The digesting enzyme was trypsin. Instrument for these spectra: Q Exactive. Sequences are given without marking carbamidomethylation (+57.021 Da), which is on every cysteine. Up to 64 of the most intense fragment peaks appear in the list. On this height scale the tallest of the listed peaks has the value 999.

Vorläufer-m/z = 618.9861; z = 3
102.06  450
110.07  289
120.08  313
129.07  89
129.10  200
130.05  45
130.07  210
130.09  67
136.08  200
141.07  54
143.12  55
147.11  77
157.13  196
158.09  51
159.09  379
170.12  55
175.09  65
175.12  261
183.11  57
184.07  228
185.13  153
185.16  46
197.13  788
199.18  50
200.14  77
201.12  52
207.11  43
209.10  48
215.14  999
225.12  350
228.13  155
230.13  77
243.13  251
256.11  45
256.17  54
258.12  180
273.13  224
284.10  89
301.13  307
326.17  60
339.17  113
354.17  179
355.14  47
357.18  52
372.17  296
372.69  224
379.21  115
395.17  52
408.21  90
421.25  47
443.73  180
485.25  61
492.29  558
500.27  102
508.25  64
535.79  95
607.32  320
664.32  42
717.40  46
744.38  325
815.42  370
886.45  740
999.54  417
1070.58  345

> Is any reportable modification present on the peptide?
No modifications to list.

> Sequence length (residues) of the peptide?
A total of 16 residues.

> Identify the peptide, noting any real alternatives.
ELEINWAIAAHDLGFR (confidence 0.99)

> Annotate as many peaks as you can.
175.12 y1, 379.21 y3, 492.29 y4, 607.32 y5, 744.38 y6, 372.69 y6^2, 815.42 y7, 408.21 y7^2, 886.45 y8, 443.73 y8^2, 999.54 y9, 500.27 y9^2, 1070.58 y10, 535.79 y10^2, 243.13 b2, 158.09 y1-NH3, 225.12 b2-H2O, 354.17 b3-H2O, 102.06 a1, 215.14 a2, 157.13 int(AI-CO), 185.13 int(AI), 200.14 int(IN-CO), 209.10 int(AH), 228.13 int(IN), 230.13 int(WA-CO), 256.17 int(AIA), 258.12 int(WA), 273.13 int(NW-CO), 301.13 int(NW), 339.17 int(EIN-H2O), 357.18 int(EIN), 372.17 int(NWA), 395.17 int(AAHD), 485.25 int(INWA), 110.07 imm. H, 120.08 imm. F, 159.09 imm. W

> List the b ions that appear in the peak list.
b2.

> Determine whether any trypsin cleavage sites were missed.
Zero missed sites.

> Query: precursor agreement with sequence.
The calculated m/z equals 618.9881; accordingly, the error equals -3.2 ppm.